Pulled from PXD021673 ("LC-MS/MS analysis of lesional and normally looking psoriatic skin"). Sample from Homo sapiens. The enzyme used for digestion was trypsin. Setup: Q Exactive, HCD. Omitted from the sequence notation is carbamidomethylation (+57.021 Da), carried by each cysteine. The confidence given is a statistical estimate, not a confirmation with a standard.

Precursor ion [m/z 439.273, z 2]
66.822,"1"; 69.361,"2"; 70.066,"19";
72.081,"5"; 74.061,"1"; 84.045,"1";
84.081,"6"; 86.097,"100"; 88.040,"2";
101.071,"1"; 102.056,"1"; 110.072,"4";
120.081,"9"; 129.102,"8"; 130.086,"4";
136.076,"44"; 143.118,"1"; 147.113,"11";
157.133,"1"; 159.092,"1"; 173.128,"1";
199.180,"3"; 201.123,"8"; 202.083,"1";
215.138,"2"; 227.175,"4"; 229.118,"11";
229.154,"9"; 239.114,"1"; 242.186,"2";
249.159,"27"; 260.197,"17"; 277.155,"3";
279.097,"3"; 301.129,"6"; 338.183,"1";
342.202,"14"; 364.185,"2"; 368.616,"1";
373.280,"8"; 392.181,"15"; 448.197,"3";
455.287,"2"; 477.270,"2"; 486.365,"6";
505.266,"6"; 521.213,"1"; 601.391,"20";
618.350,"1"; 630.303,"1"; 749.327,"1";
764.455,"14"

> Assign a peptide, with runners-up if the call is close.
{"LYDIILK": "confident, 99%"}

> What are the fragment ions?
immonium K-NH3 at 84.081, immonium L/I at 86.097, immonium D at 88.040, y(1)-H2O at 129.102, y(1)-NH3 at 130.086, immonium Y at 136.076, y(1) at 147.113, int II-CO at 199.180, int DI-CO at 201.123, int II at 227.175, int DI at 229.118, y(2)-H2O at 242.186, a(2) at 249.159, y(2) at 260.197, b(2) at 277.155, int YD at 279.097, int DII at 342.202, a(3) at 364.185, y(3) at 373.280, b(3) at 392.181, int DIIL at 455.287, a(4) at 477.270, y(4) at 486.365, b(4) at 505.266, y(5) at 601.391, b(5) at 618.350, y(6) at 764.455

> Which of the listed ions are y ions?
y1, y2, y3, y4, y5 and y6.

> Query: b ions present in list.
b2, b3, b4 and b5.